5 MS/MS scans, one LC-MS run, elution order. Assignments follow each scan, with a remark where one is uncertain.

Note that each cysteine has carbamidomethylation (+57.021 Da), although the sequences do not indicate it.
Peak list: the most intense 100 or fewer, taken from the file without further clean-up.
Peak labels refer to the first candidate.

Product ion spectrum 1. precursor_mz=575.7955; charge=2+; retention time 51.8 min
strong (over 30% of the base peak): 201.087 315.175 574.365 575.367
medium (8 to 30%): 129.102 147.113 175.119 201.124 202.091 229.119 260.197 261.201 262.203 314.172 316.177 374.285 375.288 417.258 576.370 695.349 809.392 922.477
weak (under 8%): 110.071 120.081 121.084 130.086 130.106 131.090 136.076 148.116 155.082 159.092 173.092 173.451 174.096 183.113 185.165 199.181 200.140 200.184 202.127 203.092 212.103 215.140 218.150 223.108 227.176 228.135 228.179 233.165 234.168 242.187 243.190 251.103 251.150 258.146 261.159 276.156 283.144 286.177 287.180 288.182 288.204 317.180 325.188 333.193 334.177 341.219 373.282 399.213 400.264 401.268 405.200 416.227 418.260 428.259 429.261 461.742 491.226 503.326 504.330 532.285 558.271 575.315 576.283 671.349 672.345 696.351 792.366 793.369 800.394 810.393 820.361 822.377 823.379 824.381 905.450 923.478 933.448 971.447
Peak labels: y7 at 809.392, a2 at 201.124, b2 at 229.119, y4 at 417.258, y1 at 175.119, y8 at 922.477, y6 at 695.349, y7-NH3 at 792.366, y7 13C at 810.393, y5 at 532.285, imm Y at 136.076, int LIN at 341.219, y6 13C at 696.351, y8 13C at 923.478, y7-NH3 13C at 793.369, y8-NH3 at 905.450, a2 13C at 202.127, y7 2+ at 405.200, y4 13C at 418.260, y8 2+ at 461.742
Call: DLINYDGGKR
Certainty: highly likely, 95%
Elemental formula: C49H79N15O17 | Theoretical neutral mass: 1149.5778 Da | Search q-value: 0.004 | Protein match: Competence protein (HMPREF0397_1880, D5RF95) | Taxon: Fusobacterium nucleatum

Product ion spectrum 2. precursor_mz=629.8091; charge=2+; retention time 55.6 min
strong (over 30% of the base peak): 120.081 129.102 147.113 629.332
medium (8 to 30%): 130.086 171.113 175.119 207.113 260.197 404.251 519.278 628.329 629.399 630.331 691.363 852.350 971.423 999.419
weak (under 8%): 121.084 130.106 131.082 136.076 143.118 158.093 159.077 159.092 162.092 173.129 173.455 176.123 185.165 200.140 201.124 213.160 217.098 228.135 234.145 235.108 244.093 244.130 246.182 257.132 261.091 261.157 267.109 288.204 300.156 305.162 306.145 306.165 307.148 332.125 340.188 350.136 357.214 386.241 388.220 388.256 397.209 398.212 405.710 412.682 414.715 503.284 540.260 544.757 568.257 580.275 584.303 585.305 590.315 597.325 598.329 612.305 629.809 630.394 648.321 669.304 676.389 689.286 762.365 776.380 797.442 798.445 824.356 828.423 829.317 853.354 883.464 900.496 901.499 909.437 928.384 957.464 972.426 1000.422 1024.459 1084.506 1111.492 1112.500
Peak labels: imm F at 120.081, y1-H2O at 129.102, y1 at 147.113, y1-NH3 at 130.086, b8 at 999.419, a8 at 971.423, b7 at 852.350, y2 at 260.197, b6 at 689.286, imm Y at 136.076, a9 at 1084.506, imm F 13C at 121.084, precursor 2+ at 629.809, b8 13C at 1000.422, a8 13C at 972.426, b9 at 1112.500, b7 13C at 853.354, y1-H2O 13C at 130.106, a7 at 824.356
Call: DSTNRDYFIK
Certainty: more likely than not, 70%

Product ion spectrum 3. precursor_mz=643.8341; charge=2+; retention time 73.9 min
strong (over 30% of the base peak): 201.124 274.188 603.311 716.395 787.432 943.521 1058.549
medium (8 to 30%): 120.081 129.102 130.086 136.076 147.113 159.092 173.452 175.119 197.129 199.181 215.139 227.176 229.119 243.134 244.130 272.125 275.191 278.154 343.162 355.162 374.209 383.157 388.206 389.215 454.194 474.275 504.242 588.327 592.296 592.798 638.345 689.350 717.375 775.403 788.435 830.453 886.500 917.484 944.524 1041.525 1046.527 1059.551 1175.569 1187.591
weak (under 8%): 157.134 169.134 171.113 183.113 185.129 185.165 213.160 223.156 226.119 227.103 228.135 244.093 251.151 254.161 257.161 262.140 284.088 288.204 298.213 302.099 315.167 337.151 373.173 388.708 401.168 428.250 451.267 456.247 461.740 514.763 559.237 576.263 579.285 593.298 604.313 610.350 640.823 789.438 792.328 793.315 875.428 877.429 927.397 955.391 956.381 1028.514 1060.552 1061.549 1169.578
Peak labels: a2 at 201.124, y9 at 1058.549, y5 at 603.311, b2 at 229.119, y1 at 175.119, y9 13C at 1059.551, b3 at 343.162, y9-NH3 at 1041.525, y5 13C at 604.313, y9 13C2 at 1060.552, a3 at 315.167, b4 at 456.247, y9 13C3 at 1061.549, a4 at 428.250
Call: IDNIIDEAVER
Certainty: more likely than not, 65%
Alternatives: IDNIDIEAVER (less likely, 5%)
Two adjacent residues could be the other way round.

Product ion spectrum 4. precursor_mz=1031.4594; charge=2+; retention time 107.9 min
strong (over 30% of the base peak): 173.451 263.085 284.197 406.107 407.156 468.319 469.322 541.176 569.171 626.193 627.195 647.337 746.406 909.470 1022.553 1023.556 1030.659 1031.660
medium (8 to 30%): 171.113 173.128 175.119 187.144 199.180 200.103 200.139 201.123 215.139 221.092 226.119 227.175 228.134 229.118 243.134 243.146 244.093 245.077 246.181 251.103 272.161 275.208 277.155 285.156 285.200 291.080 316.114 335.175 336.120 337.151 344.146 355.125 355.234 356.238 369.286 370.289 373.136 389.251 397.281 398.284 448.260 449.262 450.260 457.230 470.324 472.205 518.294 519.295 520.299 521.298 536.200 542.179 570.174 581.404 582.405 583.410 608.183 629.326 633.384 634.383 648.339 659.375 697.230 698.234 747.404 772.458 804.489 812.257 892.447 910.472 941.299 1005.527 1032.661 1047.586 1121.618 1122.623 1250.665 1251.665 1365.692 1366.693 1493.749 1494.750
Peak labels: nothing assigned
Call: unassigned

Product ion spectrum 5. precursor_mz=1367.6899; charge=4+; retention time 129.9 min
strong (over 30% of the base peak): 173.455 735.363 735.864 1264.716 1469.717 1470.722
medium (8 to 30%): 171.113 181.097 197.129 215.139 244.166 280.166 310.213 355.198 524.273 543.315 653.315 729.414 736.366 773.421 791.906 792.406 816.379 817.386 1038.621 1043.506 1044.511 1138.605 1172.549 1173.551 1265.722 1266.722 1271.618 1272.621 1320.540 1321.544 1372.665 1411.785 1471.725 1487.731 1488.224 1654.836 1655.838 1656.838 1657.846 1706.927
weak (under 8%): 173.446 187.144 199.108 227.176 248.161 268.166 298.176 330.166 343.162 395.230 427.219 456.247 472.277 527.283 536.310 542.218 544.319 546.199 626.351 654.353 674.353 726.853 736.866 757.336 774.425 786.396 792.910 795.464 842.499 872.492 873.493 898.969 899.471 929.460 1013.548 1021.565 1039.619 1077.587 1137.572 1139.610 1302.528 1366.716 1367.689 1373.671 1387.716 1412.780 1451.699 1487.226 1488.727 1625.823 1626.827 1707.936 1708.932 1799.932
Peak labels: nothing assigned
Call: not identified

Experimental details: This sample is of Fusobacterium nucleatum subsp. nucleatum ATCC 23726 origin. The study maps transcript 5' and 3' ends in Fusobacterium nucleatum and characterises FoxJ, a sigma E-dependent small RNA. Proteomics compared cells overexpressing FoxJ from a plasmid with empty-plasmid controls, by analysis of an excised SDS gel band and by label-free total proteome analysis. Experimental condition: strain: ATCC 23726; material: cells; genome: NZ_CP028109.1. Digestion was done with trypsin. Setup: Orbitrap Fusion, HCD.